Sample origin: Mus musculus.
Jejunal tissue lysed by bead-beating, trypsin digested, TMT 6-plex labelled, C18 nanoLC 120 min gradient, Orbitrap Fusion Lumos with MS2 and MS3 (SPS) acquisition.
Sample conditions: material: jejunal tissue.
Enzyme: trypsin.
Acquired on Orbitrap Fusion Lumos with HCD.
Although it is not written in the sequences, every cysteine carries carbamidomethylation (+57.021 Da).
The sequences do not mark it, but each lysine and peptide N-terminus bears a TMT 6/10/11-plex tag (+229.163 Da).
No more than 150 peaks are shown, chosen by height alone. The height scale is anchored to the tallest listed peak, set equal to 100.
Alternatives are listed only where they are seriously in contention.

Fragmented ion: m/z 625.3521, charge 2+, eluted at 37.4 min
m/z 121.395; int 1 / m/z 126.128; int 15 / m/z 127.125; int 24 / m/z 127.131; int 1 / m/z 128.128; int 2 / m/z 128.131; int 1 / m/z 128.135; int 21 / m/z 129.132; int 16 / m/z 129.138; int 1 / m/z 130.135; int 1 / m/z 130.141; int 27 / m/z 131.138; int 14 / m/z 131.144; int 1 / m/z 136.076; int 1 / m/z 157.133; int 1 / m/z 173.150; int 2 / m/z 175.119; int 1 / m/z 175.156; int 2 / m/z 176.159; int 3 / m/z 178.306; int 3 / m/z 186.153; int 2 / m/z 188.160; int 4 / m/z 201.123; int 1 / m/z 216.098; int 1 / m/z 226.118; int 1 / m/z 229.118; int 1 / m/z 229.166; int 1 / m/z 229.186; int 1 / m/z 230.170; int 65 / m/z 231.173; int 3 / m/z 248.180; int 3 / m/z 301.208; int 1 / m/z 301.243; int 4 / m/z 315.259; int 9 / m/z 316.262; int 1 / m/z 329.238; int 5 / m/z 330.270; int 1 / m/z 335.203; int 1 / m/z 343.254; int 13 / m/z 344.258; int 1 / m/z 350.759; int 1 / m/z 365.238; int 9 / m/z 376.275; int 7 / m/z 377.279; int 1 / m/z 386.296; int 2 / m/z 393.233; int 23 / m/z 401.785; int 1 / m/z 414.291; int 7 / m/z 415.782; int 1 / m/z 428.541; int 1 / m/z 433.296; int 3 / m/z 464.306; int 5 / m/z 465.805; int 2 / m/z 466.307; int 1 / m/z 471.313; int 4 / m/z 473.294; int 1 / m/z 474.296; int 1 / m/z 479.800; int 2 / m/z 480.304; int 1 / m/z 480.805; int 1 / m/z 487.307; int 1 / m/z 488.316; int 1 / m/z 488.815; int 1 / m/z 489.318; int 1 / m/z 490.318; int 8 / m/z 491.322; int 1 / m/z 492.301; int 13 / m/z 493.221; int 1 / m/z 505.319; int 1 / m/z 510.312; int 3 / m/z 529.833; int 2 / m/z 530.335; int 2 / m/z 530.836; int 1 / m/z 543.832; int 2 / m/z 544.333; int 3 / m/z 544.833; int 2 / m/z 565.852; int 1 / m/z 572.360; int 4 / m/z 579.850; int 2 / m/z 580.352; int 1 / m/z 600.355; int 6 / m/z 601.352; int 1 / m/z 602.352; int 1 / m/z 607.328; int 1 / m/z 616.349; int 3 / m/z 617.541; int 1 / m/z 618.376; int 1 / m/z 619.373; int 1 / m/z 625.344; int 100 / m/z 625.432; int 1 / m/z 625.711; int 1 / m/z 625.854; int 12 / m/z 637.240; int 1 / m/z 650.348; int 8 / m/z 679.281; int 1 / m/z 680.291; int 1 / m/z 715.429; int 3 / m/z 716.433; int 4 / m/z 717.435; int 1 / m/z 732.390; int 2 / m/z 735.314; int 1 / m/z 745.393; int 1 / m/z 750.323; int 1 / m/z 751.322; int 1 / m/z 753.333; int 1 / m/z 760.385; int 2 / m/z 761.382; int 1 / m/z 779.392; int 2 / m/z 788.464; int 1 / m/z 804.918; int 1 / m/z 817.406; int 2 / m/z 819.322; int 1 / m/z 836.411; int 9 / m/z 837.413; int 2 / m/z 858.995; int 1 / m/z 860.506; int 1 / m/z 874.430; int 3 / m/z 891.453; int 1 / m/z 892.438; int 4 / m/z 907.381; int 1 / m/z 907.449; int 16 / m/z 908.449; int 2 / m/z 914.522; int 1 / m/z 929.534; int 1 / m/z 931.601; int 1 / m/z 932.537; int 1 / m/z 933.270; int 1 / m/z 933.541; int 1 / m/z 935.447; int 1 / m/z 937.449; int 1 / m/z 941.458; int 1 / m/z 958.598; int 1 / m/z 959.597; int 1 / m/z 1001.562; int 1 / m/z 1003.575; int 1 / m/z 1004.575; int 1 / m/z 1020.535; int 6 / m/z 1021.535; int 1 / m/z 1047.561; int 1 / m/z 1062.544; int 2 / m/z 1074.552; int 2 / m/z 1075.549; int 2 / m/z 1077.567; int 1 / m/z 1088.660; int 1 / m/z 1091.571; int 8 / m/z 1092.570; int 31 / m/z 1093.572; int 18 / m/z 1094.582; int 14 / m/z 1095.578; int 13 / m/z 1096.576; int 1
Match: LAGECGGK
Posterior probability: 0.99
Monoisotopic mass: 1248.6902 Da
Explained intensity: 45%
Backbone bonds with an ion: 7 of 7
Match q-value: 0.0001
Species: Mus musculus
Measured neutral mass: 1248.690 Da
Marked peaks:
126.128	reporter ion
127.125	reporter ion
127.131	reporter ion
128.128	reporter ion
128.131	reporter ion
128.135	reporter ion
129.132	reporter ion
129.138	reporter ion
130.135	reporter ion
130.141	reporter ion
131.138	reporter ion
131.144	reporter ion
230.170	tag ion
231.173	tag ion+i
315.259	a1
316.262	a1+i
343.254	b1
344.258	b1+i
376.275	y1
377.279	y1+i
386.296	a2
414.291	b2
433.296	y2
471.313	b3
473.294	y3-17
490.318	y3
491.322	y3+i
572.360	a4
600.355	b4
616.349	parent-18^2
650.348	y4
732.390	a5
760.385	b5
761.382	b5+i
779.392	y5
817.406	b6
836.411	y6
837.413	y6+i
874.430	b7
907.449	y7
908.449	y7+i